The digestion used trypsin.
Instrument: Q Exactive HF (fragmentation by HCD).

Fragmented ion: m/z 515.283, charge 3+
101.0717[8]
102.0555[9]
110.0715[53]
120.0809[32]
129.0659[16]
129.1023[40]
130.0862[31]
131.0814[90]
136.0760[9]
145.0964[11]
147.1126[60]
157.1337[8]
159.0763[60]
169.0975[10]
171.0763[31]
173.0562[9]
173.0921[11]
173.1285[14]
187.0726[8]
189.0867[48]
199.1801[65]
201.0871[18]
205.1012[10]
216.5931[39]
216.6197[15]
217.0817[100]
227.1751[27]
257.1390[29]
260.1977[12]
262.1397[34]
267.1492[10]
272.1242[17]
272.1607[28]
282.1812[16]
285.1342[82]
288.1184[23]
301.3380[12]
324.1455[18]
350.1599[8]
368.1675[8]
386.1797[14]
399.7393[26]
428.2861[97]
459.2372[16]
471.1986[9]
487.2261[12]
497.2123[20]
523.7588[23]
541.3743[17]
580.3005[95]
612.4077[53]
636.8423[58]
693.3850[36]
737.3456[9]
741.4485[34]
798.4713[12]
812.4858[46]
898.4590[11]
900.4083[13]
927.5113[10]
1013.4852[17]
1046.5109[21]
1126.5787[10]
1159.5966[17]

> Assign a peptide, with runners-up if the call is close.
SALIIEQRELEDK
Match confidence: 99%
Other possibilities: -

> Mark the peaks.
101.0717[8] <immonium Q>
102.0555[9] <immonium E>
110.0715[53] <none>
120.0809[32] <none>
129.0659[16] <none>
129.1023[40] <y1-H2O>
130.0862[31] <y1-NH3>
131.0814[90] <a2>
136.0760[9] <none>
145.0964[11] <none>
147.1126[60] <y1>
157.1337[8] <none>
159.0763[60] <b2>
169.0975[10] <none>
171.0763[31] <none>
173.0562[9] <none>
173.0921[11] <none>
173.1285[14] <none>
187.0726[8] <none>
189.0867[48] <none>
199.1801[65] <none>
201.0871[18] <none>
205.1012[10] <none>
216.5931[39] <none>
216.6197[15] <none>
217.0817[100] <none>
227.1751[27] <none>
257.1390[29] <none>
260.1977[12] <none>
262.1397[34] <y2>
267.1492[10] <none>
272.1242[17] <none>
272.1607[28] <b3>
282.1812[16] <none>
285.1342[82] <none>
288.1184[23] <none>
301.3380[12] <none>
324.1455[18] <none>
350.1599[8] <none>
368.1675[8] <none>
386.1797[14] <none>
399.7393[26] <none>
428.2861[97] <none>
459.2372[16] <y7²⁺>
471.1986[9] <none>
487.2261[12] <none>
497.2123[20] <none>
523.7588[23] <y8²⁺>
541.3743[17] <none>
580.3005[95] <y9²⁺>
612.4077[53] <none>
636.8423[58] <y10²⁺>
693.3850[36] <y11²⁺>
737.3456[9] <none>
741.4485[34] <none>
798.4713[12] <none>
812.4858[46] <none>
898.4590[11] <none>
900.4083[13] <none>
927.5113[10] <none>
1013.4852[17] <none>
1046.5109[21] <y8>
1126.5787[10] <none>
1159.5966[17] <y9>
Likely also present: TDAEALPALK/2 at m/z 514.78, with 217.0817 b2 | 260.1977 y2 | 288.1184 b3 | 428.2861 y4 | 541.3743 y5 | 612.4077 y6 | 741.4485 y7 | 812.4858 y8 | 927.5113 y9